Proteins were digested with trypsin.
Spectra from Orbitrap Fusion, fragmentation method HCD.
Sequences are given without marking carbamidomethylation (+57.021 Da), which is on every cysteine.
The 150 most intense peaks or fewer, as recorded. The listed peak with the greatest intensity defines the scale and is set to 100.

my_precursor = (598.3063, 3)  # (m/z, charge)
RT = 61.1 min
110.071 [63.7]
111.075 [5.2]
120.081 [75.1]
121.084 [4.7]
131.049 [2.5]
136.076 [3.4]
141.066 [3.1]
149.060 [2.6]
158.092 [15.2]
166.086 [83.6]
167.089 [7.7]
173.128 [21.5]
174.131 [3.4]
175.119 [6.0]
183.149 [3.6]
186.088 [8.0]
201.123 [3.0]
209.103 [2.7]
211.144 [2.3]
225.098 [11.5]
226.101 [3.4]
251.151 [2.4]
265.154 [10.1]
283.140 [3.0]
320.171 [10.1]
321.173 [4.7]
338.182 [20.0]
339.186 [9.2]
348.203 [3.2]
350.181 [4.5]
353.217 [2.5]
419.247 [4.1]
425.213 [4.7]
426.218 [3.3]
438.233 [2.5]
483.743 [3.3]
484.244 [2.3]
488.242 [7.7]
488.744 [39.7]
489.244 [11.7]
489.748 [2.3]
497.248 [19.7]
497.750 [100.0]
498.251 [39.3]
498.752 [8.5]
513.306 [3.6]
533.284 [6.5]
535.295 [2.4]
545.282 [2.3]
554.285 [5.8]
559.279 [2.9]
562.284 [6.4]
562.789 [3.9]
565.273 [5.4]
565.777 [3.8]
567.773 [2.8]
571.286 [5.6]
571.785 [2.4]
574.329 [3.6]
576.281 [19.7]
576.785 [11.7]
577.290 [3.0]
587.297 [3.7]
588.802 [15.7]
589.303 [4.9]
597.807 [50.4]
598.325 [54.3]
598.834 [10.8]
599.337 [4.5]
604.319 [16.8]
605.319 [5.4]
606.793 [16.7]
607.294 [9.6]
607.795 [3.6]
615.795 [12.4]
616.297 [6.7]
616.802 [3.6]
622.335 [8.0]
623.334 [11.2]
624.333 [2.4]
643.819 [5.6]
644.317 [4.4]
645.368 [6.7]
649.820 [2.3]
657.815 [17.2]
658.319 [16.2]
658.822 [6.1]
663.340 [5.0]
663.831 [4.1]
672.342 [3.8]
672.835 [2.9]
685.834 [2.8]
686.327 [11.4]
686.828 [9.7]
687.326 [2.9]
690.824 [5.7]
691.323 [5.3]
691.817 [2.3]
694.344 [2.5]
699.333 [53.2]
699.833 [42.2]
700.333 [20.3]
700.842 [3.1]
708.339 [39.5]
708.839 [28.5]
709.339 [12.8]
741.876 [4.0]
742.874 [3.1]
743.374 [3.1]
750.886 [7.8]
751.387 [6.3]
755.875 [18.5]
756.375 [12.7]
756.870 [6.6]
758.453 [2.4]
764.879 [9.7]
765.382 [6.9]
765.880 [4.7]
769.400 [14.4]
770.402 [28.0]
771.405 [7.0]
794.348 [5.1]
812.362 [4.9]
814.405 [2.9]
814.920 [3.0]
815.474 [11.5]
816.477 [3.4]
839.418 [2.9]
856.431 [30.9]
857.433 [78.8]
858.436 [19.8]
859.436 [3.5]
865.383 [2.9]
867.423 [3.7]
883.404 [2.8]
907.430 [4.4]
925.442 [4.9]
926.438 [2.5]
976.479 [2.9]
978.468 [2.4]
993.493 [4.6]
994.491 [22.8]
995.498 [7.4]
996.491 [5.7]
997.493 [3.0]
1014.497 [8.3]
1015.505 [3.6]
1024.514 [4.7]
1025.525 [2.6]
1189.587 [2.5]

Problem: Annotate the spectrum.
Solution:
  166.09 y1+ +F
  265.15 y2+ +V
  1189.59 y10+
  186.09 b2+ +NA
  283.14 b3+ +P
  533.28 b5+ +LH
  604.32 b6+ +A
  1014.50 b10+
  576.28 b11++ +H
  657.82 b12++ +Y
  708.34 b13++ +T
  764.88 b14++ +I
  814.41 b15++ +V
  587.30 b6-NH3+
  567.77 b11-NH3++
  158.09 a2+
  348.20 int(PLH)
  110.07 H immonium
  120.08 F immonium
  136.08 Y immonium
  111.08 H immonium isotope
  121.08 F immonium isotope
  167.09 y1+ isotope
  576.79 b11++ isotope
  577.29 b11++ 2nd isotope
  605.32 b6+ isotope
  658.32 b12++ isotope
  658.82 b12++ 2nd isotope
  708.84 b13++ isotope
  709.34 b13++ 2nd isotope
  765.38 b14++ isotope
  765.88 b14++ 2nd isotope
  1015.51 b10+ isotope

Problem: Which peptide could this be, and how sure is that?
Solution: NAPLHAPPSEHYTIVF
Reliability: almost certain, 99%